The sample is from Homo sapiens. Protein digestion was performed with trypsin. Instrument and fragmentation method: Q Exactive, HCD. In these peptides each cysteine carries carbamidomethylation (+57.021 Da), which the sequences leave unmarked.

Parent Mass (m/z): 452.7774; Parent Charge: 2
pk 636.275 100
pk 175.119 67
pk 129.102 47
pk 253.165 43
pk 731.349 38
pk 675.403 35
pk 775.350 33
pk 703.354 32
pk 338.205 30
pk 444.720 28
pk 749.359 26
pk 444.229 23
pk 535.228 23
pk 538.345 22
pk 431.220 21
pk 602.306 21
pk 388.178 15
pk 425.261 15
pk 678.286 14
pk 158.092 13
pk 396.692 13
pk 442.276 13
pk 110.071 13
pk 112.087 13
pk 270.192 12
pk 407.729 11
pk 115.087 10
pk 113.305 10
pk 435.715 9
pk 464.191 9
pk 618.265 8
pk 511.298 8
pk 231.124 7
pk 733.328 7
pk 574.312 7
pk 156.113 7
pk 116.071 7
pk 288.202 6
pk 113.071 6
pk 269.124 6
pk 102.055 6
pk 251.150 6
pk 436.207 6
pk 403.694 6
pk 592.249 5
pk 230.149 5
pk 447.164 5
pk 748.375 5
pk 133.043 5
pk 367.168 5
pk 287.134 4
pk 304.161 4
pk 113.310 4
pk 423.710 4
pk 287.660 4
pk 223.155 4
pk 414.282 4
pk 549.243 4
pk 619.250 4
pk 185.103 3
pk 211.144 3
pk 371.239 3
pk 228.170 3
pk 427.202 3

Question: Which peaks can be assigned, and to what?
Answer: y1 +R at 175.119; y2 +L at 288.202; y3 +H at 425.261; y4 +L at 538.345; y5 +H at 675.403; y5++ at 338.205; b2 +TK at 230.149; y1-NH3 at 158.092; y2-H2O at 270.192; immonium H at 110.071; immonium R-NH3 at 112.087

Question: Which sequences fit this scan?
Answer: TKHLHLR
Probability: 98%

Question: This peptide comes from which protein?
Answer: Leukotriene A-4 hydrolase (LTA4H, P09960), residues 19 to 25.

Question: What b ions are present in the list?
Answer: b2.

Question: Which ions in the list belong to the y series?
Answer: y1, y2, y3, y4 and y5.